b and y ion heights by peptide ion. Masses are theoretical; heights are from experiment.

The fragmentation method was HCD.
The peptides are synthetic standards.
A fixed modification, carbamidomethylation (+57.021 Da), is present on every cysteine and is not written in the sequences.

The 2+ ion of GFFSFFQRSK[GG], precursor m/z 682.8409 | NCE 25
205.097 → 220 (b2)
261.156 → 190 (y1)
348.188 → 290 (y2)
352.166 → 320 (b3)
390.212 → 20 (y5^2+)
439.198 → 230 (b4)
463.746 → 90 (y6^2+)
504.289 → 380 (y3)
507.262 → 180 (y7^2+)
580.796 → 809 (y8^2+)
586.266 → 100 (b5)
632.347 → 509 (y4)
654.330 → 160 (y9^2+)
733.334 → 70 (b6)
779.416 → 999 (y5)
861.393 → 30 (b7)
926.484 → 519 (y6)
1013.516 → 719 (y7)
1017.494 → 210 (b8)
1104.526 → 130 (b9)
1160.585 → 160 (y8)

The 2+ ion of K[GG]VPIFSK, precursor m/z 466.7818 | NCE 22
147.113 → 30 (y1)
234.145 → 50 (y2)
342.214 → 390 (b2)
381.213 → 80 (y3)
494.297 → 10 (y4)
552.350 → 30 (b4)
591.350 → 999 (y5)
690.419 → 30 (y6)
699.419 → 40 (b5)
786.451 → 30 (b6)

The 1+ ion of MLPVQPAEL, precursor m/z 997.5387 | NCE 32
245.132 → 176 (b2)
261.145 → 118 (y2)
332.182 → 98 (y3)
342.185 → 196 (b3)
429.234 → 999 (y4)
441.253 → 98 (b4)
557.293 → 157 (y5)
569.312 → 137 (b5)
753.414 → 333 (y7)

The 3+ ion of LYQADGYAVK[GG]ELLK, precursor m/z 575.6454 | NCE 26
147.113 → 220 (y1)
260.197 → 120 (y2)
277.155 → 420 (b2)
372.734 → 40 (y5^2+)
373.281 → 60 (y3)
405.213 → 130 (b3)
422.269 → 170 (y6^2+)
457.787 → 180 (y7^2+)
502.324 → 170 (y4)
567.830 → 90 (y9^2+)
591.277 → 30 (b5)
625.343 → 140 (y10^2+)
648.299 → 80 (b6)
660.862 → 460 (y11^2+)
724.891 → 999 (y12^2+)
744.461 → 569 (y5)
806.422 → 679 (y13^2+)
811.362 → 110 (b7)
843.530 → 380 (y6)
882.399 → 150 (b8)
914.567 → 350 (y7)
981.468 → 50 (b9)
1134.652 → 70 (y9)
1249.679 → 100 (y10)
1320.716 → 80 (y11)

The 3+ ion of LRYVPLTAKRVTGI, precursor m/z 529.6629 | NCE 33
132.102 → 80 (y1)
189.123 → 70 (y2)
266.666 → 120 (b4^2+)
270.192 → 30 (b2)
290.171 → 30 (y3)
315.192 → 509 (b5^2+)
337.221 → 60 (y6^2+)
371.734 → 30 (b6^2+)
372.740 → 130 (y7^2+)
422.258 → 70 (b7^2+)
423.264 → 240 (y8^2+)
433.256 → 60 (b3)
528.332 → 160 (y10^2+)
532.324 → 999 (b4)
545.341 → 140 (y5)
577.866 → 20 (y11^2+)
599.875 → 90 (b10^2+)
629.377 → 20 (b5)
649.409 → 30 (b11^2+)
659.398 → 30 (y12^2+)
673.436 → 250 (y6)
699.933 → 40 (b12^2+)
728.443 → 150 (b13^2+)
737.449 → 120 (y13^2+)
742.461 → 290 (b6)
744.473 → 370 (y7)
843.509 → 60 (b7)
845.520 → 490 (y8)
914.546 → 30 (b8)
958.604 → 50 (y9)
1055.657 → 30 (y10)

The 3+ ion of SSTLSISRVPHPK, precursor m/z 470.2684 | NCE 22
147.113 → 20 (y1)
175.071 → 190 (b2)
244.166 → 90 (y2)
276.119 → 30 (b3)
410.743 → 20 (y7^2+)
416.730 → 10 (b8^2+)
467.285 → 50 (y8^2+)
478.277 → 30 (y4)
510.801 → 410 (y9^2+)
567.343 → 360 (y10^2+)
583.320 → 20 (b11^2+)
617.867 → 999 (y11^2+)
661.383 → 150 (y12^2+)

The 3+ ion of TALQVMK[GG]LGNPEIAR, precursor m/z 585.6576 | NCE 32
173.092 → 360 (b2)
175.119 → 90 (y1)
246.156 → 60 (y2)
286.176 → 90 (b3)
293.171 → 250 (y5^2+)
359.240 → 140 (y3)
414.235 → 80 (b4)
488.283 → 120 (y4)
513.303 → 70 (b5)
556.315 → 140 (y9^2+)
585.336 → 999 (y5)
585.819 → 50 (b10^2+)
621.835 → 130 (y10^2+)
644.344 → 40 (b6)
671.369 → 50 (y11^2+)
699.378 → 190 (y6)
735.398 → 30 (y12^2+)
756.400 → 749 (y7)
827.459 → 20 (y14^2+)
869.484 → 480 (y8)
886.482 → 30 (b7)
999.566 → 20 (b8)
1111.622 → 110 (y9)
1242.662 → 90 (y10)
1341.731 → 40 (y11)

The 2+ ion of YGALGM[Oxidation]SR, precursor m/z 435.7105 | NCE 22
221.092 → 519 (b2)
262.151 → 30 (y2)
290.150 → 40 (y5^2+)
292.129 → 649 (b3)
325.668 → 140 (y6^2+)
354.179 → 30 (y7^2+)
405.213 → 130 (b4)
409.186 → 50 (y3)
462.235 → 10 (b5)
466.208 → 999 (y4)
579.292 → 579 (y5)
650.329 → 410 (y6)
707.350 → 549 (y7)

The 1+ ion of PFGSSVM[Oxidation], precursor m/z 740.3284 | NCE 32
166.053 → 999 (y1)
245.128 → 440 (b2)
265.122 → 500 (y2)
302.150 → 649 (b3)
389.182 → 669 (b4)
439.186 → 130 (y4)
476.214 → 340 (b5)
496.207 → 180 (y5)
575.282 → 250 (b6)

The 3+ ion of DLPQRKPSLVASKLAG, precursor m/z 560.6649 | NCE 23
147.076 → 182 (y2)
229.118 → 272 (b2)
471.785 → 272 (y10^2+)
546.325 → 272 (y6)
645.393 → 182 (y7)
710.917 → 363 (b13^2+)
726.438 → 999 (y14^2+)
738.426 → 91 (b6)
767.459 → 182 (b14^2+)